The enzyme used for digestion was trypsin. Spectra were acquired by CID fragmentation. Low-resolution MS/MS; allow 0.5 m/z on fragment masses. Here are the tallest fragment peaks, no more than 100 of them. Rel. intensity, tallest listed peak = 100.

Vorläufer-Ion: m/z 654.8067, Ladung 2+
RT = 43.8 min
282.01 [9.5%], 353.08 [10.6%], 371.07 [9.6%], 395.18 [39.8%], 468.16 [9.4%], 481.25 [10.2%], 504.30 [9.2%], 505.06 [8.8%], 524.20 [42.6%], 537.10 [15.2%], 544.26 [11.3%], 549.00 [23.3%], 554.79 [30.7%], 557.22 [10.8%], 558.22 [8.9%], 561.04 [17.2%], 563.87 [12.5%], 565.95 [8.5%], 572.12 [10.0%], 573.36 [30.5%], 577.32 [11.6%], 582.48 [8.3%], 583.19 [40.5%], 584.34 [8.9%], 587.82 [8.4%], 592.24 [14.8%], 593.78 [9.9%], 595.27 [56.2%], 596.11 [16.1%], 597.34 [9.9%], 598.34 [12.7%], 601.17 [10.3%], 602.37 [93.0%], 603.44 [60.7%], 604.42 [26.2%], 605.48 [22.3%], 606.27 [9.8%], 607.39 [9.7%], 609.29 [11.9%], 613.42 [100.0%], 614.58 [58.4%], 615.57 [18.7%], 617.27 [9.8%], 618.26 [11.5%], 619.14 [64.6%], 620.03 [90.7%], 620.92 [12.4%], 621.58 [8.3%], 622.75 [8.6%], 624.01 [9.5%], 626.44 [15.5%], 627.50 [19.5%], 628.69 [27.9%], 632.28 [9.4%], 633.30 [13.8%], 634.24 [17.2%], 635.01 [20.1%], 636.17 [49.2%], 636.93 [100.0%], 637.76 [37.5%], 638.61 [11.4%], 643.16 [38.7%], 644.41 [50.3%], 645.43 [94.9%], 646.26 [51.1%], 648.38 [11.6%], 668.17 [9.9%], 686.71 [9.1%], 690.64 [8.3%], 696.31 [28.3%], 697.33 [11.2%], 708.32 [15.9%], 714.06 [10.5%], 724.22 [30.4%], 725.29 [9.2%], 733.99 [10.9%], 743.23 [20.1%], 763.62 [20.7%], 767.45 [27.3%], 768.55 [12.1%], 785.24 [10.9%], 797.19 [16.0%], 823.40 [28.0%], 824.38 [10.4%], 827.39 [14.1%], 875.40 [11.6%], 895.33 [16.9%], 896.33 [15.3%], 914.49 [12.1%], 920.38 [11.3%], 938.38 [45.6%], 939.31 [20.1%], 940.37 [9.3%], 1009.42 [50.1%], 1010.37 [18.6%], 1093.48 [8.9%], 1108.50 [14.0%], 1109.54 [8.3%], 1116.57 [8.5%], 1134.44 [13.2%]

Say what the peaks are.
395.18 -> y3 | 524.20 -> y4 | 595.27 -> y5 | 708.32 -> y6 | 823.40 -> y7 | 938.38 -> y8 | 1009.42 -> y9 | 1108.50 -> y10 | 554.79 -> y10++ | 371.07 -> b4 | 601.17 -> b6 | 785.24 -> b8 | 1134.44 -> b11 | 920.38 -> y8-H2O | 353.08 -> b4-H2O | 468.16 -> b5-H2O | 583.19 -> b6-H2O | 696.31 -> b7-H2O | 645.43 -> precursor-H2O++ | 584.34 -> b6-H2O iso1 | 596.11 -> y5 iso1 | 697.33 -> b7-H2O iso1 | 824.38 -> y7 iso1 | 939.31 -> y8 iso1 | 1010.37 -> y9 iso1 | 1109.54 -> y10 iso1

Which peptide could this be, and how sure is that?
EAVADDLAEGYR
Posterior probability: 99%

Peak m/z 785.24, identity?
At m/z 785.24: b8, corresponding to the first 8 residues (EAVADDLA), charge 1+.

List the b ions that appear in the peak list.
b4, b6, b8 and b11.

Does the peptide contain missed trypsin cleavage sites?
No missed cleavages.